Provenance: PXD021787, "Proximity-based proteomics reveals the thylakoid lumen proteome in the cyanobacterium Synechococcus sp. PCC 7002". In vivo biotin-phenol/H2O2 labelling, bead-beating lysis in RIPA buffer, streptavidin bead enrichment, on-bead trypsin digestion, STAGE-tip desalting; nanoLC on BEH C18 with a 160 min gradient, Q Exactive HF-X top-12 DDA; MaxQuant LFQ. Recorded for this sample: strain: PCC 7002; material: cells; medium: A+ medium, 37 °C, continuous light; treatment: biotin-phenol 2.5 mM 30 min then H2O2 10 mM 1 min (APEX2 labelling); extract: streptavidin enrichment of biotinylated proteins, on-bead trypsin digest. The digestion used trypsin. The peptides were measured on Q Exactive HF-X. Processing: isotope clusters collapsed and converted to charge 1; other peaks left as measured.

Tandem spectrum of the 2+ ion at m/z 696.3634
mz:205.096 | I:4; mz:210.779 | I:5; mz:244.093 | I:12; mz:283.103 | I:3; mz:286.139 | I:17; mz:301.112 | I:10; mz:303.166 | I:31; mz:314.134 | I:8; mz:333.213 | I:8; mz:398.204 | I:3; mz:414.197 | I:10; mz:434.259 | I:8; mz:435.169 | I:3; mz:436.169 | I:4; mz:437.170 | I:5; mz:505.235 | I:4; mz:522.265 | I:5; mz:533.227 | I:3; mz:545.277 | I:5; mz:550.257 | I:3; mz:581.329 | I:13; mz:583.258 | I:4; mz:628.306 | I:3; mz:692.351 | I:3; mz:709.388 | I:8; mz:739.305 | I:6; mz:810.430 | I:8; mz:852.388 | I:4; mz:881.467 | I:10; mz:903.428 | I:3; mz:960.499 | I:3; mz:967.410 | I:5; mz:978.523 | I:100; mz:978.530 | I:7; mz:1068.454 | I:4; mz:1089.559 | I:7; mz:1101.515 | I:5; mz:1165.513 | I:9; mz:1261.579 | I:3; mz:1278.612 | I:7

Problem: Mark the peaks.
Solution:
333.213: y3 +SVK
434.259: y4 +T
581.329: y5 +F
709.388: y6 +Q
810.430: y7 +T
881.467: y8 +A
978.523: y9 +P
286.139: b3 +IGD
414.197: b4 +Q
692.351: y6-NH3
1089.559: y10-NH3
545.277: y10-NH3^2
244.093: int(DQ)
301.112: int(GDQ)
398.204: int(QPAT)

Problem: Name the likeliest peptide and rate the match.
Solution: IGDQPATQFTSVK - high

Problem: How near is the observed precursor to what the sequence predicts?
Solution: Calculated m/z 696.3619 implies an error of +2.2 ppm.

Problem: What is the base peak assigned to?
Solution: At m/z 978.523 the ion is y9, which denotes the last 9 residues (PATQFTSVK), charge 1+.

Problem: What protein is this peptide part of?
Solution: DNA ligase (ligA, B1XLV0, Picosynechococcus sp.), residues 63 to 75.

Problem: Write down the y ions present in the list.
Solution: y3, y4, y5, y6, y7, y8 and y9.